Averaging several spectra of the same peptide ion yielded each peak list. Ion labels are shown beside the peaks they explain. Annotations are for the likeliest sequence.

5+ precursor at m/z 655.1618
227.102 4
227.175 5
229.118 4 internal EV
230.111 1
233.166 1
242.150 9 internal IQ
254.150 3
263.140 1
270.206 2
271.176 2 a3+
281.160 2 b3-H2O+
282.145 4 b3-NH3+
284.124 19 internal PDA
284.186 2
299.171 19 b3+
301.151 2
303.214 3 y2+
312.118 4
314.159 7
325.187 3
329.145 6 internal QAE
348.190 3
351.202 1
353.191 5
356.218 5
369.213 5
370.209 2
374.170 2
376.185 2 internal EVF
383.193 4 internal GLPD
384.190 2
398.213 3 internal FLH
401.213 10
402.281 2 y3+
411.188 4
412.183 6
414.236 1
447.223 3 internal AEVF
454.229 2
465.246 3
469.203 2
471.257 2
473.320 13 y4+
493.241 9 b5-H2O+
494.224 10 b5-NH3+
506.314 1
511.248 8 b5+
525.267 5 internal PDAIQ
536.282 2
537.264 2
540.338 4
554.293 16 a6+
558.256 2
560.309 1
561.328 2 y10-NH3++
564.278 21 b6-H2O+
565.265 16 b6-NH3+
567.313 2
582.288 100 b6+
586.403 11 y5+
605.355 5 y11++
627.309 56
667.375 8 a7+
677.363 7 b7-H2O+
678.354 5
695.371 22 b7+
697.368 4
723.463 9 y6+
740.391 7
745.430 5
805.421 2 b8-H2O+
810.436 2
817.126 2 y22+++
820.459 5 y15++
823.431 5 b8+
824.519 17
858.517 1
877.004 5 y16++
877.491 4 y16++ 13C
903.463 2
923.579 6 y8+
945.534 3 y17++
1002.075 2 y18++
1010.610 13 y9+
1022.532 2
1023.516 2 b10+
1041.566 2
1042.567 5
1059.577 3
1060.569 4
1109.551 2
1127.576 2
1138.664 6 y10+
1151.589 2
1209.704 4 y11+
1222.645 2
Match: QGLPDAIQAEVFLHLTESLAQSVTHIAVKR (99%)
Modified residues: none
Molecular formula: C146H239N41O44
Calculated mass: 3270.7725 Da
Matched intensity: 64%
From protein: Iron-sulfur cluster assembly protein SufD (sufD, P77689)

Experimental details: Species of origin: Escherichia coli. Which fragmentation method? HCD.